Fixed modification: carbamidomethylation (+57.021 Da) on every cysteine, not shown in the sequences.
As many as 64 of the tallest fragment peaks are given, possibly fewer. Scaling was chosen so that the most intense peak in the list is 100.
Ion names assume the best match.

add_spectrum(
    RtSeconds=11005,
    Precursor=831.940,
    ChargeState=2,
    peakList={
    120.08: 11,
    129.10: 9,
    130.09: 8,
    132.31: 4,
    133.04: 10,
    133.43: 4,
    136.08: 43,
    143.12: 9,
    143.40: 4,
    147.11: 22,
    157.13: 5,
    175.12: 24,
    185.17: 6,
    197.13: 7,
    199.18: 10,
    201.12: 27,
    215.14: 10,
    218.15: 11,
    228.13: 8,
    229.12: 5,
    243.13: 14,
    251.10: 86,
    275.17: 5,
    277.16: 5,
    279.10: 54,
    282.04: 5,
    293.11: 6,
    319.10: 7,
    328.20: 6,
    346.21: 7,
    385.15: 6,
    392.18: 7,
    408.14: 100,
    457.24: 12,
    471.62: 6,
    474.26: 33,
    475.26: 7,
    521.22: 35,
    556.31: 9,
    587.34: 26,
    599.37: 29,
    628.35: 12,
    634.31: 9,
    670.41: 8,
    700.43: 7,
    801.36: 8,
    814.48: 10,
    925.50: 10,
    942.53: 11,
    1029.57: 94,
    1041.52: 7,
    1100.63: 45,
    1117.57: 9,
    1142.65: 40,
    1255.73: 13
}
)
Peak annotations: 147.11 (y1 +K), 218.15 (y2 +A), 346.21 (y3 +Q), 474.26 (y4 +Q), 587.34 (y5 +I), 700.43 (y6 +L), 814.48 (y7 +N), 942.53 (y8 +Q), 1029.57 (y9 +S), 1142.65 (y10 +L), 1255.73 (y11 +L), 279.10 (b2 +DY), 408.14 (b3 +E), 521.22 (b4 +L), 634.31 (b5 +L), 129.10 (y1-H2O), 130.09 (y1-NH3), 201.12 (y2-NH3), 457.24 (y4-NH3), 925.50 (y8-NH3), 251.10 (a2), 215.14 (int EL-CO), 228.13 (int NL), 243.13 (int EL), 293.11 (int YE), 136.08 (Imm-Y)
Top hit: DYELLSQNLIQQAK
Confidence: 99%
Modified residues: none
Elemental formula: C73H119N19O25
Theoretical neutral mass: 1661.8625 Da
Observed mass: 1661.865 Da
Order not shown by the fragments: D1-Y2

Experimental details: The sample is from Homo sapiens. Sample conditions: material: peripheral blood mononuclear cell nuclear extract; treatment: none (nuclear proteome); extract: nuclear extract, FASP digest; method: label-free, SAX fractionation; fraction: SAX pH 6. Fragmentation was carried out by HCD.